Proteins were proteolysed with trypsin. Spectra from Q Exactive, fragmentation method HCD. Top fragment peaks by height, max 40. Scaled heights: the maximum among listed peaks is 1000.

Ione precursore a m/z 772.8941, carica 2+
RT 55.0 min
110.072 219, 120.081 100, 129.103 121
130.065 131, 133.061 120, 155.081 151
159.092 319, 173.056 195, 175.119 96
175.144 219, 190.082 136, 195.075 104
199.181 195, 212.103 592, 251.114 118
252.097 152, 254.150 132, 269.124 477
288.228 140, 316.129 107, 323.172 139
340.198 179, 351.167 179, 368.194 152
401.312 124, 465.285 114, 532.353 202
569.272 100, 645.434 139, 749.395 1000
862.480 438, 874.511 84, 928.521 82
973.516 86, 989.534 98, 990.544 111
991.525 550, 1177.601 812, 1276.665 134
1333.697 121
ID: NPGVWELPFGTTAR (high, 99%)
Elemental formula: C71H105N19O20
Calculated monoisotopic mass: 1543.7783 Da
Precursor error: -3.0 ppm
Bond coverage: 7 of 13
Observed mass: 1543.774 Da
Peak identities: 120.081 (immonium F), 155.081 (PG internal), 159.092 (immonium W), 175.119 (y1+), 195.075 (b2-NH3+), 212.103 (b2+), 251.114 (b3-H2O+), 252.097 (b3-NH3+), 254.150 (PGV internal), 269.124 (b3+), 316.129 (WE internal), 340.198 (a4+), 351.167 (b4-NH3+), 368.194 (b4+), 569.272 (PGVWE internal), 749.395 (y7+), 862.480 (y8+), 973.516 (y9-H2O+), 991.525 (y9+), 1177.601 (y10+), 1276.665 (y11+), 1333.697 (y12+)